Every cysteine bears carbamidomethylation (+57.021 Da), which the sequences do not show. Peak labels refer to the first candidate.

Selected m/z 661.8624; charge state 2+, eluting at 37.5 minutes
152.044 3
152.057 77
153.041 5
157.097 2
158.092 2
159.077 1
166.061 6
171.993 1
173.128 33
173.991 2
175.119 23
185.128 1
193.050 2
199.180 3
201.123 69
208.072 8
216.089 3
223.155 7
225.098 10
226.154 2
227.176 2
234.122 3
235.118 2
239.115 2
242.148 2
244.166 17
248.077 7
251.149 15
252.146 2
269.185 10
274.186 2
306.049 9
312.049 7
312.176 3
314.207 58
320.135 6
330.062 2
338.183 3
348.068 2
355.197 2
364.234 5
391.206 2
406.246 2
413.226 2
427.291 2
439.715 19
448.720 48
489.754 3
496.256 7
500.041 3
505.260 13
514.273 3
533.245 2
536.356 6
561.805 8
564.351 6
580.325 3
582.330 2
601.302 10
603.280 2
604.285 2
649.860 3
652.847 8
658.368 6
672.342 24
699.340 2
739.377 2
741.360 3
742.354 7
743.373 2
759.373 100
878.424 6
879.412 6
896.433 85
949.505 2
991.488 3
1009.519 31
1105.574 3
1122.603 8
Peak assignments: {"y1 +R": 175.12, "y2 +H": 312.18, "y3 +T": 413.23, "y4 +T": 514.27, "y5 +S": 601.30, "y6 +A": 672.34, "y7 +S": 759.37, "y8 +H": 896.43, "y8^2+": 448.72, "y9 +I": 1009.52, "y9^2+": 505.26, "y10 +I": 1122.60, "y10^2+": 561.81, "b2 +SL": 201.12, "b3 +I": 314.21, "b4 +I": 427.29, "b5 +H": 564.35, "y1-NH3": 158.09, "y7-H2O": 741.36, "y7-NH3": 742.35, "y8-H2O": 878.42, "y8-NH3": 879.41, "y8-H2O^2+": 439.72, "y10-NH3": 1105.57, "a2": 173.13, "a5": 536.36, "SA internal": 159.08, "LI-CO internal": 199.18, "IH-CO internal": 223.16, "HS internal": 225.10, "LI internal": 227.18, "TH internal": 239.12, "IH internal": 251.15, "IHS internal": 338.18, "IIH internal": 364.23}
Best match: SLIIHSASTTHR [very high]
Mods: none | Elemental formula: C56H95N19O18 | Backbone bonds with an ion: 10 of 11 | Protein: O-acetylhomoserine aminocarboxypropyltransferase (SPO1431, Q5LTI3) | Taxon: Ruegeria pomeroyi

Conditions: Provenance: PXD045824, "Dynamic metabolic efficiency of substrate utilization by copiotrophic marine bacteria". Organisms in this study: Alteromonas macleodii and Ruegeria pomeroyi DSS-3. The sample: strain: DSS-3; material: cells; medium: glucose + acetate. Proteins were subjected to digestion with trypsin. Data were collected on Orbitrap Fusion.